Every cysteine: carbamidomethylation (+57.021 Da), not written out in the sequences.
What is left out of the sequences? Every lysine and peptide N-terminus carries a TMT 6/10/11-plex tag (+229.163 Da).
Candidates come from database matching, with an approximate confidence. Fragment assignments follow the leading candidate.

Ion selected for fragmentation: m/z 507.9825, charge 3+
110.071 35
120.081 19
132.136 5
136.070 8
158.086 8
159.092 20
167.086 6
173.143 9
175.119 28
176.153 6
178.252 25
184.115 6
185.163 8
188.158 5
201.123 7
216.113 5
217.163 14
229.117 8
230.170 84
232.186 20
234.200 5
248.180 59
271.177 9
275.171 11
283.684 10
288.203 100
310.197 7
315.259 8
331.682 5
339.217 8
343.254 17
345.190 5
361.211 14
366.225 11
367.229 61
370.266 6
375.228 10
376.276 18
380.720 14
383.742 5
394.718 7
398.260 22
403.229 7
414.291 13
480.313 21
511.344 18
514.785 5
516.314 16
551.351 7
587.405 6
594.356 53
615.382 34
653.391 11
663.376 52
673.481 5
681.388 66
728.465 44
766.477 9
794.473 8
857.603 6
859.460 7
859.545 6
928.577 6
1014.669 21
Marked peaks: y1+ (175.119), y2+ (288.203), y3+ (403.229), y4+ (516.314), y5+ (615.382), y6+ (728.465), y8+ (928.577), y8+++ (310.197), b1+ (367.229), b1++ (184.115), b2+ (480.313), b3+ (594.356), b4+ (681.388), b5+ (794.473), y2-NH3+ (271.177), b4-H2O+ (663.376), b8-H2O++ (551.351), a4+ (653.391), a5+ (766.477), int(SI) (201.123), int(LD) (229.117), H immonium (110.071), cleaved tag (230.170)
Ranking:
1. HLNSILVLDLR (confidence 99%)
Mods: only the fixed ones | Bond coverage: 10 of 10 | Protein match: Leucine-rich repeat-containing protein 40 (LRRC40, Q9H9A6) | Species: Homo sapiens | Measured neutral mass: 1520.926 Da | Order not shown by the fragments: none

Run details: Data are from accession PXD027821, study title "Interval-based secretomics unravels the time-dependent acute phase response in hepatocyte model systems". Sample from Homo sapiens. Conditions of this sample: material: secretome (cell culture supernatant). Proteins were subjected to digestion with trypsin. Spectra were acquired on Q Exactive.